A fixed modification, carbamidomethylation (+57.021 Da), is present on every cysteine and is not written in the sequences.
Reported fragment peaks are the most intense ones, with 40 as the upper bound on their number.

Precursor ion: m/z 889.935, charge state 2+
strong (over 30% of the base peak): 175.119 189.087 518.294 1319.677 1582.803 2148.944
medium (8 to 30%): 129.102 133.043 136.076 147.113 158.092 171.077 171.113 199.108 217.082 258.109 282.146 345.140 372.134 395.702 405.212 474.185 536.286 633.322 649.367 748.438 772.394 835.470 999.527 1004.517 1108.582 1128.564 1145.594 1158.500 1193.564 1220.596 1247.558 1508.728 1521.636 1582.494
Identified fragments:
129.102,y1-H2O+
133.043,imm. C(cam)
147.113,y1+
171.113,a2+
199.108,b2+
282.146,b3-H2O+
372.134,int. CPN
405.212,y3-NH3+
536.286,y4+
649.367,y5+
748.438,y6+
835.470,y7+
1108.582,y9+
1319.677,y11+
Call: TPTCPNCLSVLNQFK [99%]
Mods: only the fixed ones
Formula: C76H123N21O24S2
Share of listed intensity explained: 30%
Backbone bonds with an ion: 8 of 14
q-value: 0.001
Termini: one end was not made by the enzyme

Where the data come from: The sample was sourced from Schistosoma mansoni. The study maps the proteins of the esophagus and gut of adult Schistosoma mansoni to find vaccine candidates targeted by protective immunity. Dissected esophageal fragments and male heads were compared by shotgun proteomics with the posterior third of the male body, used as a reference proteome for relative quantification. Proteolysis: trypsin.